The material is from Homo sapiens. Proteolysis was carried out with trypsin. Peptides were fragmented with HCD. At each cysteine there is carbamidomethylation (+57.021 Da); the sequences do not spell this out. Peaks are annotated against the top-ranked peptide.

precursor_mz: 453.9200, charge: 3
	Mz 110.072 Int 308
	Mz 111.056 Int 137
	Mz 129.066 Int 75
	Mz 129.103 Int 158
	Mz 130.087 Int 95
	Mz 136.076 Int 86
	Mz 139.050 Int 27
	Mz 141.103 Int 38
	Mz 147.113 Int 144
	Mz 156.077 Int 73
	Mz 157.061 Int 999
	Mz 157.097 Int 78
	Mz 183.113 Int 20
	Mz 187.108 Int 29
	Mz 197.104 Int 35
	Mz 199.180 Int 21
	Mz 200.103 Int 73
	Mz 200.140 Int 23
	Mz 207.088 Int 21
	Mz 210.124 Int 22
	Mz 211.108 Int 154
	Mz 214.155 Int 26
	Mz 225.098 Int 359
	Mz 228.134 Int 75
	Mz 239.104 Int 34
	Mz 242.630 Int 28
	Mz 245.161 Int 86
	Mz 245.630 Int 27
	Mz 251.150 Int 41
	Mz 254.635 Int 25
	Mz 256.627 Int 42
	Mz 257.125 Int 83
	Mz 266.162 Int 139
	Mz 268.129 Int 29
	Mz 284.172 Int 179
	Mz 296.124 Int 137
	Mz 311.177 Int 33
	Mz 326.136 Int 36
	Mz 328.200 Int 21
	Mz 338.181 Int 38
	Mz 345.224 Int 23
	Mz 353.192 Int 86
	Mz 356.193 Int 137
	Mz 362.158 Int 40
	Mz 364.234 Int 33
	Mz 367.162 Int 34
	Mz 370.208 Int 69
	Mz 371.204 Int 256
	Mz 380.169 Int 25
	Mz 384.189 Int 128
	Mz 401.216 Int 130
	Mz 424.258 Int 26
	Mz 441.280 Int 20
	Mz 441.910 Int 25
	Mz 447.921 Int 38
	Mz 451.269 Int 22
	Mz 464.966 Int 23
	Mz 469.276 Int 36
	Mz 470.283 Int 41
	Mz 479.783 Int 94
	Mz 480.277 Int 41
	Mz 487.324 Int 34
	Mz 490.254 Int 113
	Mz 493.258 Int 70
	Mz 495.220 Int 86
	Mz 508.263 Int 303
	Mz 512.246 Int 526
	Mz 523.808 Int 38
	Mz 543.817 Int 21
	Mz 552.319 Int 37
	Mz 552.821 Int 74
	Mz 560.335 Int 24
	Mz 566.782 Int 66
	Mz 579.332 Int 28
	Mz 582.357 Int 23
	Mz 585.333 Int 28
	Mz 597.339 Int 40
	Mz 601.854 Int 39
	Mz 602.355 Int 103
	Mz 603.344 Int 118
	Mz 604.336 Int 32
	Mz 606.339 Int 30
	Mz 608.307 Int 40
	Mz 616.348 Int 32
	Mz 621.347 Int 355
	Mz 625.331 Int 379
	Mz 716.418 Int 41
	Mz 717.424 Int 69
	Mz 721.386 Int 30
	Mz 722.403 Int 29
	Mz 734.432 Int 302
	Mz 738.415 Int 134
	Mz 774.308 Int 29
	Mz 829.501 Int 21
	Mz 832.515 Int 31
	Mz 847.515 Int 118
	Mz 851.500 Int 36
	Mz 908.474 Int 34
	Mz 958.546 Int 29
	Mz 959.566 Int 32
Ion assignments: imm. H at 110.07 | y1-H2O at 129.10 | y1-NH3 at 130.09 | y1 at 147.11 | internal-VGA at 228.13 | b2-H2O at 239.10 | y4-H2O++ at 245.63 | y4++ at 254.64 | internal-GAQ at 257.13 | y2-H2O at 266.16 | y2 at 284.17 | b3-H2O at 296.12 | y5++ at 311.18 | internal-LHS at 338.18 | y3-H2O at 353.19 | internal-VGAQ at 356.19 | internal-HSH at 362.16 | internal-LLH at 364.23 | b4-H2O at 367.16 | internal-GAQI at 370.21 | y3 at 371.20 | y7++ at 424.26 | internal-LLHS at 451.27 | y8-NH3++ at 479.78 | y4-H2O at 490.25 | b5-H2O at 495.22 | y4 at 508.26 | y9++ at 523.81 | y10++ at 552.32 | y11++ at 601.85 | b6-H2O at 608.31 | y5 at 621.35 | y6-H2O at 716.42 | b7-H2O at 721.39 | y6 at 734.43 | y7-H2O at 829.50 | y7 at 847.52 | y8-NH3 at 958.55
Peptide: [+42.0106]-DVGAQILLHSHK
Conf.: secure
Also possible: none in contention
Calculated monoisotopic mass: 1358.7306 Da; Precursor mass error: +5.5 ppm; Backbone bonds with an ion: 10 of 11; Protein match: Cytosolic non-specific dipeptidase (CNDP2, Q96KP4); Residues: 290-301; Organism: Homo sapiens; Residues the ladder does not order: A4-Q5